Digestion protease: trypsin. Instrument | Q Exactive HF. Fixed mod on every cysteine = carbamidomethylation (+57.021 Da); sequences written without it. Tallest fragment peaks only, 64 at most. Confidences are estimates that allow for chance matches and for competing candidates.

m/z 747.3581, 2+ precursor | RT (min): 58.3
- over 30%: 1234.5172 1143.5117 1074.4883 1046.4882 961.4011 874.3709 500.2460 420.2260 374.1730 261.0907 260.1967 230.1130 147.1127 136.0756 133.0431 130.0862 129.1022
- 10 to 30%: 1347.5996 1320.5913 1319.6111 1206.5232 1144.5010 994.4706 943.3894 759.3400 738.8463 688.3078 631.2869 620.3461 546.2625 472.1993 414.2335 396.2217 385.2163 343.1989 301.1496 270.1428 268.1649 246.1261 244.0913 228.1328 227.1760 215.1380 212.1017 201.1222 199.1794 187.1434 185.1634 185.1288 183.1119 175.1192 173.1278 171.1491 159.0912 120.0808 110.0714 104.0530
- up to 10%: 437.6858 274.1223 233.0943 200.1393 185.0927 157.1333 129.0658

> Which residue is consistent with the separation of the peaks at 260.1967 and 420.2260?
With a residue mass of 160.0306, cysteine (C) with carbamidomethylation matches the gap of 160.0293.

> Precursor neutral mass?
1492.702 Da, from (m/z − 1.00728) × 2.

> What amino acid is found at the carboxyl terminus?
K, that is, lysine.

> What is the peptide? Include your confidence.
1. RVEDMGADSLCIK 0.99

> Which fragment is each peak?
imm(M) = 104.0530, internal GA = 129.0658, y1-H2O = 129.1022, y1-NH3 = 130.0862, imm(C(cam)) = 133.0431, y1 = 147.1127, internal SL-CO = 173.1278, internal SL-H2O = 183.1119, internal SL = 201.1222, internal GAD = 244.0913, internal LC-CO = 246.1261, y2 = 260.1967, internal LC = 274.1223, b3 = 385.2163, y3 = 420.2260, b8++ = 437.6858, b9-H2O++ = 472.1993, b4 = 500.2460, y5 = 620.3461, b5 = 631.2869, b6 = 688.3078, prec-NH3++ = 738.8463, b7 = 759.3400, b8 = 874.3709, b9-H2O = 943.3894, b9 = 961.4011, y9 = 994.4706, a10 = 1046.4882, b10 = 1074.4883, a11 = 1206.5232, b11 = 1234.5172, a12 = 1319.6111, y12-NH3 = 1320.5913, b12 = 1347.5996

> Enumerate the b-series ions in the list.
b3, b4, b5, b6, b7, b8, b9, b10, b11 and b12.

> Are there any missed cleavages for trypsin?
1, C-terminal to R1.